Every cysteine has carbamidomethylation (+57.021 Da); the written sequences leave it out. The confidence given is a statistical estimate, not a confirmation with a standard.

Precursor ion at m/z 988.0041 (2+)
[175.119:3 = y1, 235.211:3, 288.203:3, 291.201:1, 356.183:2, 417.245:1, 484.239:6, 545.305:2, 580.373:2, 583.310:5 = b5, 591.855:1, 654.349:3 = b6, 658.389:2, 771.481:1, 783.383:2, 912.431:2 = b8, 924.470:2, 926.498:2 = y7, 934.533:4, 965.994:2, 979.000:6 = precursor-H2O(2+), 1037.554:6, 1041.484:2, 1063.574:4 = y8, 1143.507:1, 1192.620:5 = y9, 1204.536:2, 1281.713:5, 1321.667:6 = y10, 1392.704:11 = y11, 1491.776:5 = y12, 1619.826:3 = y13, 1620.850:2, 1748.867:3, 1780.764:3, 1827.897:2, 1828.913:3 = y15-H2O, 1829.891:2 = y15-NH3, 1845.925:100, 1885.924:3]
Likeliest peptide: QNIQVAEEHYSLFLQR, confident, 99%
Elemental formula: C88H135N25O27 | Theoretical neutral mass: 1973.9959 Da | Explained intensity: 27% | From protein: Coiled-coil domain-containing protein 191 (CCDC191, Q8NCU4)

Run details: Taxon: Homo sapiens. Experimental condition: method: dimethyl labeling, forward. Peptides were generated by digestion with trypsin. Fragmentation used: HCD.